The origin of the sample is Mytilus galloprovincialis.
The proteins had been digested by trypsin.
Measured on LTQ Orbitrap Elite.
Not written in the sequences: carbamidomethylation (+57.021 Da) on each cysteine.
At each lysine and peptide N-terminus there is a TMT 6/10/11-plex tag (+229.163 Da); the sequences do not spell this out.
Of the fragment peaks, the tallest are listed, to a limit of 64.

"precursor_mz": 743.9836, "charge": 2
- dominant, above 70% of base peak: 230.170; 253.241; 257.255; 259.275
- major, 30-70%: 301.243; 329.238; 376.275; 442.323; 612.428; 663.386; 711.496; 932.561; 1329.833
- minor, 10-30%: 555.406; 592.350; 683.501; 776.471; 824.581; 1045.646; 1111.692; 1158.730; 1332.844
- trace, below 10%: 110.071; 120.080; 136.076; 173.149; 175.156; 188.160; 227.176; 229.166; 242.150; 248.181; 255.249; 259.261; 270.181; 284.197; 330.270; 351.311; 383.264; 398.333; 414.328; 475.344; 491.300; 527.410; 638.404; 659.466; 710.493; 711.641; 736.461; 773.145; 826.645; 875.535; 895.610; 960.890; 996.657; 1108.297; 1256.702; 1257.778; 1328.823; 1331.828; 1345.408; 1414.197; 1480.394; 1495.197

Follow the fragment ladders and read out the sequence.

The precursor ion (m/z 743.9836, charge 2+) has a neutral mass of 1485.953 Da.

y series, read from the C-terminus, starting from water plus a proton (19.018):
y1 376.275: +357.257 = K(+229.16)
y2 491.300: +115.025 = D
y3 592.350: +101.050 = T
y4 663.386: +71.036 = A
y5 776.471: +113.085 = L/I
y6 875.535: +99.064 = V
y7 932.561: +57.026 = G
y8 1045.646: +113.085 = L/I
y9 1158.730: +113.084 = L/I
Gap between the last y ion and the whole peptide (MH+): 328.23 = V with the terminal +229.16

b ions, from the N-terminus, starting at a proton (1.007):
b1 329.238: +328.231 = V with the terminal +229.16
b2 442.323: +113.085 = L/I
b3 555.406: +113.083 = L/I
b4 612.428: +57.022 = G
b5 711.496: +99.068 = V
b6 824.581: +113.085 = L/I
b7 895.610: +71.029 = A
b8 996.657: +101.047 = T
b9 1111.692: +115.035 = D
How far from the last b ion to MH+ minus water? 357.26 = K(+229.16)

The peptide matched here is VIIGVIATDK; its mass is calculated as 1485.954 Da. The ladders do not distinguish L from I.

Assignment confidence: near certain, 99%
Annotated peaks: internal II at 227.176; intact tag at 230.170; internal IGV at 270.181; internal IIG at 284.197; a1 at 301.243; b1 at 329.238; y1 at 376.275; internal IIGV at 383.264; a2 at 414.328; b2 at 442.323; y2 at 491.300; a3 at 527.410; b3 at 555.406; y3 at 592.350; b4 at 612.428; y4 at 663.386; a5 at 683.501; b5 at 711.496; y5 at 776.471; b6 at 824.581; y6 at 875.535; b7 at 895.610; y7 at 932.561; b8 at 996.657; y8 at 1045.646; b9 at 1111.692; y9 at 1158.730